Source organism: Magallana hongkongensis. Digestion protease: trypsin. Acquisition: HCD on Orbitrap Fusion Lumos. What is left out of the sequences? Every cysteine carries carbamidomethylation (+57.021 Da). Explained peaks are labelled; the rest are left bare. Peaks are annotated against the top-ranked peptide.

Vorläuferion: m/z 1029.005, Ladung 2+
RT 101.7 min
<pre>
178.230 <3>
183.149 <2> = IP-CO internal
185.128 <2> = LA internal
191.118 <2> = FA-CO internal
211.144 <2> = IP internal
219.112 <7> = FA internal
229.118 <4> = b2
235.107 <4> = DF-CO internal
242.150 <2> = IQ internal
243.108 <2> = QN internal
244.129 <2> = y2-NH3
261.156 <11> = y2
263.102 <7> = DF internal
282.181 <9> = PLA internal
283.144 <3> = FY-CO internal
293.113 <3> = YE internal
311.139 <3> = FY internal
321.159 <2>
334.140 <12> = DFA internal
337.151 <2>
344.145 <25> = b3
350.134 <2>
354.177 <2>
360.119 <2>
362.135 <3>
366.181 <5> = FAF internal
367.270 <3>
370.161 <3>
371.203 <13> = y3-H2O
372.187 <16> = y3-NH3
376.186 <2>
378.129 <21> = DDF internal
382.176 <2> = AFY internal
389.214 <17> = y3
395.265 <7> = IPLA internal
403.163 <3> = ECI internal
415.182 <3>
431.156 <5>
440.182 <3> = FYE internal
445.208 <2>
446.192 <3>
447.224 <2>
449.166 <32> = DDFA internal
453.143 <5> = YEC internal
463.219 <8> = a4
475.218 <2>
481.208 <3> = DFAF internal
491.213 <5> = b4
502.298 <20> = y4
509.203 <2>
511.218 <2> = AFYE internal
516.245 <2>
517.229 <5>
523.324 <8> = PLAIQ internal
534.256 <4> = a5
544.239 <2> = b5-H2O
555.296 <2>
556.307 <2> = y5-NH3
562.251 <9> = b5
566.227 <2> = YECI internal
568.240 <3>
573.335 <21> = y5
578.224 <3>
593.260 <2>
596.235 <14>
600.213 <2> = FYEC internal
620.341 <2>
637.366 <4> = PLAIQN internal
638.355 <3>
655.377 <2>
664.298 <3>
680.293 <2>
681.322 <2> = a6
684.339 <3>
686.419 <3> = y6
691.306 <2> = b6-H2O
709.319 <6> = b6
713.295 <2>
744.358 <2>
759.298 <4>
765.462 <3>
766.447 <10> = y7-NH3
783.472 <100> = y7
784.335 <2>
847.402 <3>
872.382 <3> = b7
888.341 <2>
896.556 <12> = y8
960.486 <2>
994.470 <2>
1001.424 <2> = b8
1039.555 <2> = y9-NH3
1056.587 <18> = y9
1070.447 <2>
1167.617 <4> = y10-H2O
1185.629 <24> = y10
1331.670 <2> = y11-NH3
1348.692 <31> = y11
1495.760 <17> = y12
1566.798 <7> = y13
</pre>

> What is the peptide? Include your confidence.
IDDFAFYECIPLAIQNK (prob. 0.99)

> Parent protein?
Uncharacterized protein (A0A8W8LAI1, Magallana gigas), residues 2473 to 2489 (not unique: other genes encoding it, 1).

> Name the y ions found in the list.
y2, y3, y4, y5, y6, y7, y8, y9, y10, y11, y12 and y13.

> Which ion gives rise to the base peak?
The peak at m/z 783.472 comes from y7, that is, the last 7 residues (PLAIQNK), charge 1+.

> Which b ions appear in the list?
b2, b3, b4, b5, b6, b7 and b8.